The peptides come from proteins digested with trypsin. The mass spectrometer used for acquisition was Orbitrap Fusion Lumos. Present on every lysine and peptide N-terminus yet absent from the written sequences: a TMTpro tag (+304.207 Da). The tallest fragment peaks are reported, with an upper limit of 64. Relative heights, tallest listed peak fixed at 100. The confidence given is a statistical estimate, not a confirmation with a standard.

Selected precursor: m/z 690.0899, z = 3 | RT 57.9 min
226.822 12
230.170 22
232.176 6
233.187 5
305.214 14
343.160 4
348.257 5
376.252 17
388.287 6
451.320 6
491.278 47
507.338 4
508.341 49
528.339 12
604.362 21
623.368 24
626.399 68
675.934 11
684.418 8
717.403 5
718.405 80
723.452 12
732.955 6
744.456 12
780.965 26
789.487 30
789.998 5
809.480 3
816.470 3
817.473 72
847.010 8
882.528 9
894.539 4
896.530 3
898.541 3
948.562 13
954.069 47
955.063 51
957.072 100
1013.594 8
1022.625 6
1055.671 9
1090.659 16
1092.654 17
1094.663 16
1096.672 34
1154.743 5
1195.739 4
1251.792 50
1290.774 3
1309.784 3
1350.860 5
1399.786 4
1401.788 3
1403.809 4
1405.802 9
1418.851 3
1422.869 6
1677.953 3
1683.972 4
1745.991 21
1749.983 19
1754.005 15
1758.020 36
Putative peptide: ADLNVPVKDGK
Confidence: 99%
Monoisotopic mass: 2067.2510 Da
Bond coverage: 10 of 10
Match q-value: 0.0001
Precursor neutral mass: 2067.248 Da
Fragment ions: 718.405 [b4+], 817.473 [b5+], 626.399 [y6++], 1251.792 [y6+], 508.341 [y2+], 491.278 [b2+], 780.965 [b9++], 623.368 [y3+], 604.362 [b3+], 376.252 [b1+], 305.214 [intact tag], 744.456 [internal-PVKD], 723.452 [b8++], 528.339 [y4++], 675.934 [y7++], 1055.671 [y4+], 1013.594 [b7+], 684.418 [prec-NH3+++], 847.010 [y10++], 732.955 [y8++], 451.320 [y1+], 1154.743 [y5+], 1350.860 [y7+], 348.257 [a1+], 343.160 [internal-DLN], 809.480 [b10++]